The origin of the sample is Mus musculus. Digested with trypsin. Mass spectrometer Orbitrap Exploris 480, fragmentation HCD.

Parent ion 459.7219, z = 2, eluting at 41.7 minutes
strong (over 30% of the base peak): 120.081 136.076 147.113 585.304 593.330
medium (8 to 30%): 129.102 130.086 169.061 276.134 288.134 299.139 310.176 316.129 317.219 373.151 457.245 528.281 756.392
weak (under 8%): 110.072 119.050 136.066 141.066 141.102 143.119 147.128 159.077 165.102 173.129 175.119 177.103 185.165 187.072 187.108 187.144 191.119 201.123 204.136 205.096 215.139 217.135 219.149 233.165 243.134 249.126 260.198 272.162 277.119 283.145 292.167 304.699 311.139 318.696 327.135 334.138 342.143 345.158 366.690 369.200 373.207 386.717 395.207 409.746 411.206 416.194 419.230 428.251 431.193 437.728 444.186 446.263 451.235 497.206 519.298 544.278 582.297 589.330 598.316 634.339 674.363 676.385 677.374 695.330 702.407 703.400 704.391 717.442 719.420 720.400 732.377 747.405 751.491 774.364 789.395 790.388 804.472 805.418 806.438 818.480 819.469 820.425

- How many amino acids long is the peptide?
  8 residues long.

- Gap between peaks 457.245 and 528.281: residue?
  Observed 71.036, residue mass 71.037, matched to alanine (A).

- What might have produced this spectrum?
  EGFGAFYK
Reliability: very strong

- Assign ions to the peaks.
  120.081 -> immonium F; 129.102 -> y1-H2O; 130.086 -> y1-NH3; 136.076 -> immonium Y; 147.113 -> y1; 159.077 -> a2; 169.061 -> b2-H2O; 177.103 -> internal-GF-CO; 187.072 -> b2; 205.096 -> internal-GF; 276.134 -> internal-FGA; 283.145 -> internal-FY-CO; 292.167 -> y2-H2O; 310.176 -> y2; 311.139 -> internal-FY; 316.129 -> b3-H2O; 334.138 -> b3; 366.690 -> y6++; 373.151 -> b4-H2O; 444.186 -> b5-H2O; 457.245 -> y3; 528.281 -> y4; 585.304 -> y5; 732.377 -> y6; 789.395 -> y7